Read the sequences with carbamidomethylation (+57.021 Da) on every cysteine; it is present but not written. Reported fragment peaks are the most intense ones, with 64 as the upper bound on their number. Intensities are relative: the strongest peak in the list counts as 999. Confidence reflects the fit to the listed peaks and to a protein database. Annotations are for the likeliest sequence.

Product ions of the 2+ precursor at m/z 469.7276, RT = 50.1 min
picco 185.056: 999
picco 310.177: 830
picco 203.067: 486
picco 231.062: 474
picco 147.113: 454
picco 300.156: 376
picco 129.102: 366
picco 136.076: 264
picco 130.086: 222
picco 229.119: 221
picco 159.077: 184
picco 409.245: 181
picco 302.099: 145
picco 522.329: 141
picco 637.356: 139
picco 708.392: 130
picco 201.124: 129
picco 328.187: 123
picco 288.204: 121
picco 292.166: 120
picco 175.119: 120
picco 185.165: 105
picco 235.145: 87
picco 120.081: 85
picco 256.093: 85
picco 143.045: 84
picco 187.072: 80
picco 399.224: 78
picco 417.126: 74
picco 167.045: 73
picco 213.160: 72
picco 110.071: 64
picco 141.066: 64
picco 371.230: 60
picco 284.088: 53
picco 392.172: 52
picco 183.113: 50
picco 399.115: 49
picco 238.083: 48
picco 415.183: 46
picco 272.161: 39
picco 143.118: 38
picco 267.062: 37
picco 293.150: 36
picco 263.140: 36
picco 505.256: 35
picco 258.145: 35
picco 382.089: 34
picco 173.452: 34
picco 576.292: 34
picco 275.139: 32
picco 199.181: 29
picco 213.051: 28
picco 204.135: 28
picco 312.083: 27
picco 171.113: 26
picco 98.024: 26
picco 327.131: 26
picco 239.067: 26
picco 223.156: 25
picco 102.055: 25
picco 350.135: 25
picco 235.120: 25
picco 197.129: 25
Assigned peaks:
147.113 → y1
310.177 → y2
409.245 → y3
522.329 → y4
637.356 → y5
708.392 → y6
231.062 → b2
302.099 → b3
417.126 → b4
129.102 → y1-H2O
130.086 → y1-NH3
292.166 → y2-H2O
293.150 → y2-NH3
213.051 → b2-H2O
284.088 → b3-H2O
399.115 → b4-H2O
203.067 → a2
159.077 → internal-DA-CO
185.165 → internal-LV-CO
187.072 → internal-DA
201.124 → internal-DL-CO
213.160 → internal-LV
229.119 → internal-DL
235.145 → internal-VY-CO
263.140 → internal-VY
300.156 → internal-ADL
328.187 → internal-DLV
399.224 → internal-ADLV
415.183 → internal-DADL
136.076 → Y immonium
Call: DDADLVYK (secure)
Mods: none
Calculated monoisotopic mass: 937.4393 Da
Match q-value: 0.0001
Protein: Protein translocase subunit SecA (secA, Q8RI93)
Measured neutral mass: 937.441 Da

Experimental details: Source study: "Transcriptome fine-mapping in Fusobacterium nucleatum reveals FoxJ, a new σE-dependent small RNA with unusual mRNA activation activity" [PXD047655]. The specimen is from Fusobacterium nucleatum subsp. nucleatum ATCC 23726. Sample conditions: strain: ATCC 23726; material: cells; genome: NZ_CP028109.1. The proteins were cleaved with trypsin. The peptide ions were fragmented by HCD; the mass spectrometer was Orbitrap Fusion.